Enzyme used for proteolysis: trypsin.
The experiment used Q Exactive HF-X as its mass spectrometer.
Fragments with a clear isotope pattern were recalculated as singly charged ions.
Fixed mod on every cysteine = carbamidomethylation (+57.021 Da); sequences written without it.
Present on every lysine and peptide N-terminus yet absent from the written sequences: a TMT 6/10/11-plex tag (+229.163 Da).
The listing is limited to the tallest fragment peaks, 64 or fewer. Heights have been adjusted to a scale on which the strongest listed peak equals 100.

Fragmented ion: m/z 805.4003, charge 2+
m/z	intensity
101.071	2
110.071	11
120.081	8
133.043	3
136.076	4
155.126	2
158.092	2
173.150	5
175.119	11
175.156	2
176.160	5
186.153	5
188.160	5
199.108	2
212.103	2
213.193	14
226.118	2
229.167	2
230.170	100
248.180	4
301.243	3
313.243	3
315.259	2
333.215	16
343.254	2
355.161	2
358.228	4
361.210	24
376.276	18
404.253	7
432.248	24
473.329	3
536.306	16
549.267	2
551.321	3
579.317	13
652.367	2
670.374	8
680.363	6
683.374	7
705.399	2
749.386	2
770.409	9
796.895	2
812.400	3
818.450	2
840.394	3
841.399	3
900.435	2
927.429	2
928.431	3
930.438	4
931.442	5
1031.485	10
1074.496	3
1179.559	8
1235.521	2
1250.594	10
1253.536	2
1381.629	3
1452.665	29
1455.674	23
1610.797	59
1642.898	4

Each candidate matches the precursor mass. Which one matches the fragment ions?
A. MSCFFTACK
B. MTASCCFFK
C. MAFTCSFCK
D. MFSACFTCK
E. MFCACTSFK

C (MAFTCSFCK).

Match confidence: 99%
Identified fragments: 376.276 (y1); 536.306 (y2); 683.374 (y3); 770.409 (y4); 930.438 (y5); 1031.485 (y6); 361.210 (b1); 432.248 (b2); 579.317 (b3); 680.363 (b4); 840.394 (b5); 927.429 (b6); 1074.496 (b7); 333.215 (a1); 404.253 (a2); 551.321 (a3); 652.367 (a4); 812.400 (a5); 120.081 (immonium F); 133.043 (immonium C(cam)); 230.170 (whole tag); 841.399 (b5+i)